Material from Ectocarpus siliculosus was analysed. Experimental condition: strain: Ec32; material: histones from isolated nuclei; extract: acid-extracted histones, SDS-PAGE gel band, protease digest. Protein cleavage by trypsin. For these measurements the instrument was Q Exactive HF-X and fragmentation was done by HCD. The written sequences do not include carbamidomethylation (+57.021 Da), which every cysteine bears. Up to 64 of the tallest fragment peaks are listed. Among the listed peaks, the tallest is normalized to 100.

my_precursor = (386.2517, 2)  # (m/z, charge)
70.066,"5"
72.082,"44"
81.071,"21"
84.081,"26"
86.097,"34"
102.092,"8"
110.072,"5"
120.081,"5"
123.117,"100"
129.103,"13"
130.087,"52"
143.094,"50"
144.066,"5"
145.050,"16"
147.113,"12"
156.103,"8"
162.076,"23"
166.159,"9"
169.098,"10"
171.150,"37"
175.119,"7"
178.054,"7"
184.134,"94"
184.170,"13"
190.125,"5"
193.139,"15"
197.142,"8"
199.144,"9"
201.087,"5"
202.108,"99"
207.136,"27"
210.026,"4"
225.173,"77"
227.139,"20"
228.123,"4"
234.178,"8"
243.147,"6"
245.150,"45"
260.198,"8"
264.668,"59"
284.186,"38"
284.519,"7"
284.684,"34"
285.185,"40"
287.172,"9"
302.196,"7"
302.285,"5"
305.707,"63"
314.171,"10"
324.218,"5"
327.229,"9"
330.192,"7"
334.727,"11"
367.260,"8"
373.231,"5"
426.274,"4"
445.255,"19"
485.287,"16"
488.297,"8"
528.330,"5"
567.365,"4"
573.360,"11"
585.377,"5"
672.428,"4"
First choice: VVEALLK [possible] or VVEIAIK [unlikely]
Different peptides fit this precursor.
Peak annotations for the leading candidate:
72.08: imm V
84.08: imm K-NH3
86.10: imm L/I
129.10: y(1)-H2O
130.09: y(1)-NH3
147.11: y(1)
171.15: a(2)
199.14: b(2)
260.20: y(2)
573.36: y(5)
672.43: y(6)